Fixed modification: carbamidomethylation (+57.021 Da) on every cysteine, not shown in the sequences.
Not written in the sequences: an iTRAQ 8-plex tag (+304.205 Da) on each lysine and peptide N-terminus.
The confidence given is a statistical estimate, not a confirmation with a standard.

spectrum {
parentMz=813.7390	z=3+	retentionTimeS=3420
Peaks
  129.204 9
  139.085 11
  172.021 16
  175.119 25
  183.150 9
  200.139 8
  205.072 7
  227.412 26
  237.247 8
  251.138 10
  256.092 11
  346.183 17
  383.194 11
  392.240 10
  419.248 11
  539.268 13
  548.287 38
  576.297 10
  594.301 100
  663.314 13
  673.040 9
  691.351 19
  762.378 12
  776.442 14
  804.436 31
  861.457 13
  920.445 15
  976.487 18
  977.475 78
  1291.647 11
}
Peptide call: SSDPLGDTASNLGSAVDELMR
Confidence in the match: 99%
Lower-ranked matches: none found
PTMs: only the fixed ones | Mass error: +2.0 ppm | Explained intensity: 74% | Cleavages seen: 14 of 20 | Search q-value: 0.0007 | Measured neutral mass: 2438.195 Da
Peak identities: y1 = 175.119; int DPLG = 383.194; b1 = 392.240; y3 = 419.248; y4 = 548.287; b3-H2O = 576.297; b3 = 594.301; y5 = 663.314; b4 = 691.351; y6 = 762.378; a5 = 776.442; b5 = 804.436; b6 = 861.457; y8 = 920.445; b7 = 976.487; y9 = 977.475; y12 = 1291.647

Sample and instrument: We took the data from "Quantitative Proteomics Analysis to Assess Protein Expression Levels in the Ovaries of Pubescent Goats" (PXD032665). The sample derives from Capra hircus. Recorded for this sample: strain: Anhui white goat; material: ovary; itraq mix: prepubertal and pubertal ovaries. The digest was prepared with trypsin. Data were collected on Q Exactive HF.